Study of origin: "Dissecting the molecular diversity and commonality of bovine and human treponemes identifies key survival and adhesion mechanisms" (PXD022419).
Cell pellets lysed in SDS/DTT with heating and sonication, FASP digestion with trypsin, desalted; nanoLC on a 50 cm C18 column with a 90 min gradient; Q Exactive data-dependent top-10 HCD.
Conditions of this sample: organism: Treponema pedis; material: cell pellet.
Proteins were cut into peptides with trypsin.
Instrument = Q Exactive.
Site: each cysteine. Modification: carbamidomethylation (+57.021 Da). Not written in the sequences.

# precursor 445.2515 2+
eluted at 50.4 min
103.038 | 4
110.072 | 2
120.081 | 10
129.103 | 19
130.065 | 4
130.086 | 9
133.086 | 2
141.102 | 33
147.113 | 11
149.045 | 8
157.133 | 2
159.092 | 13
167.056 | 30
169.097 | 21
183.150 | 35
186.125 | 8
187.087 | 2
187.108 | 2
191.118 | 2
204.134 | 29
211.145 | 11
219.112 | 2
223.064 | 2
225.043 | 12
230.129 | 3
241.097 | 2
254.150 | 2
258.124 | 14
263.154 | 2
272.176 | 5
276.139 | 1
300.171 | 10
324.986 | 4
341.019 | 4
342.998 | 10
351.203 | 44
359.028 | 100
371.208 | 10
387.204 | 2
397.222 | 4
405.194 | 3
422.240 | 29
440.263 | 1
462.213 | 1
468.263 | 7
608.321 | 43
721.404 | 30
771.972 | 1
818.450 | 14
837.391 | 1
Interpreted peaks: 147.113 is y1 +K; 204.134 is y2 +G; 351.203 is y3 +F; 422.240 is y4 +A; 608.321 is y5 +W; 721.404 is y6 +L; 818.450 is y7 +P; 169.097 is b2 +AP; 468.263 is b4 +LW; 129.103 is y1-H2O; 130.086 is y1-NH3; 186.125 is y2-H2O; 187.108 is y2-NH3; 141.102 is a2; 440.263 is a4; 183.150 is int(PL-CO); 191.118 is int(AF-CO); 211.145 is int(PL); 219.112 is int(AF); 230.129 is int(WA-CO); 258.124 is int(WA); 272.176 is int(LW-CO); 300.171 is int(LW); 371.208 is int(LWA); 397.222 is int(PLW); 405.194 is int(WAF); 462.213 is int(WAFG); 120.081 is F immonium; 159.092 is W immonium
Leading candidate: APLWAFGK
Match probability: 99%
Mods: none; Calculated monoisotopic mass: 888.4858 Da; Precursor error: +3.0 ppm; Cleavages seen: 7 of 7; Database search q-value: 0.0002; Protein: Peptidase, M24 (TPE_1651, S6A0D7); Protein positions: 452-459